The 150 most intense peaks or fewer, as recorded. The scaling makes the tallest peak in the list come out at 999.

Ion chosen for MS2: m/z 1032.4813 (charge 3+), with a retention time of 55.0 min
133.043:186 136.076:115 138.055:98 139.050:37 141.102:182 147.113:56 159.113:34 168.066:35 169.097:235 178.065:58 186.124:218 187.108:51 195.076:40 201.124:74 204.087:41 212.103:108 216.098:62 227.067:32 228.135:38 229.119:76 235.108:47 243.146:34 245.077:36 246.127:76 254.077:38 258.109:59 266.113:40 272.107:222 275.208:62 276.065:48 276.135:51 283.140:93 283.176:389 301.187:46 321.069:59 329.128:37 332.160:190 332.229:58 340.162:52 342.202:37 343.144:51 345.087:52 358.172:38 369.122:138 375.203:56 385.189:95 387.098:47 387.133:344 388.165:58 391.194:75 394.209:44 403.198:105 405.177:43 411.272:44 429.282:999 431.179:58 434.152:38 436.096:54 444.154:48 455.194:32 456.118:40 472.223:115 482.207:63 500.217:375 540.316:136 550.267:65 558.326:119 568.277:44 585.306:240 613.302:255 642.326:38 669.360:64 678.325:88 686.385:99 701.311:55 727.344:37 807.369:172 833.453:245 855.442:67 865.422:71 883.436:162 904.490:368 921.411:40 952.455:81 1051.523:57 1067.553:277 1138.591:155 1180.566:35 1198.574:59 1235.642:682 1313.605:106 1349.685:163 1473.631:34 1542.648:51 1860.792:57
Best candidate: C[Pyro-carbamidomethyl]KDLLGGGVSVEDC[Carbamidomethyl]C[Carbamidomethyl]LNPAYAFQEPGKK, 75%
Neutral mass: 3094.422 Da
Peak labels: [(147.113, "y1 +K"), (275.208, "y2 +K"), (332.229, "y3 +G"), (429.282, "y4 +P"), (558.326, "y5 +E"), (686.385, "y6 +Q"), (833.453, "y7 +F"), (904.490, "y8 +A"), (1067.553, "y9 +Y"), (1138.591, "y10 +A"), (1235.642, "y11 +P"), (1349.685, "y12 +N"), (272.107, "b2 +C[Pyro-carbamidomethyl]K"), (387.133, "b3 +D"), (500.217, "b4 +L"), (613.302, "b5 +L"), (727.344, "b7 +GG"), (883.436, "b9 +GV"), (1198.574, "b12 +SVE"), (1313.605, "b13 +D"), (1473.631, "b14 +C[Carbamidomethyl]"), (1860.792, "b17 +C[Carbamidomethyl]LN"), (411.272, "y4-H2O"), (540.316, "y5-H2O"), (669.360, "y6-NH3"), (369.122, "b3-H2O"), (482.207, "b4-H2O"), (865.422, "b9-H2O"), (952.455, "b10-H2O"), (1051.523, "b11-H2O"), (1180.566, "b12-H2O"), (472.223, "a4"), (585.306, "a5"), (855.442, "a9"), (141.102, "PA-CO internal"), (159.113, "VS-CO internal"), (169.097, "PA internal"), (186.124, "GK internal"), (187.108, "VS internal"), (201.124, "DL-CO internal"), (212.103, "NP internal"), (227.067, "ED-H2O internal"), (228.135, "LN internal"), (229.119, "DL internal"), (235.108, "AY internal"), (245.077, "ED internal"), (258.109, "QE internal"), (276.065, "DC[Carbamidomethyl] internal"), (276.135, "FQ internal"), (283.140, "NPA internal"), (283.176, "PGK internal"), (321.069, "C[Carbamidomethyl]C[Carbamidomethyl] internal"), (332.160, "PAY internal"), (342.202, "DLL internal"), (388.165, "C[Carbamidomethyl]LN internal"), (403.198, "PAYA internal"), (405.177, "FQE internal"), (431.179, "SVED internal"), (434.152, "C[Carbamidomethyl]C[Carbamidomethyl]L internal"), (436.096, "DC[Carbamidomethyl]C[Carbamidomethyl] internal"), (550.267, "PAYAF internal"), (678.325, "PAYAFQ internal"), (133.043, "Imm-C(cam)"), (136.076, "Imm-Y")]

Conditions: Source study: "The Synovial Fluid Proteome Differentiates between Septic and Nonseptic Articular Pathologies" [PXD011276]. Organism(s): Equus caballus. Sample conditions: material: synovial fluid; health: osteochondrosis; extract: ProteoMiner low-abundance protein enrichment, on-bead tryptic digest. The protease used was trypsin. Spectrometer: Q Exactive.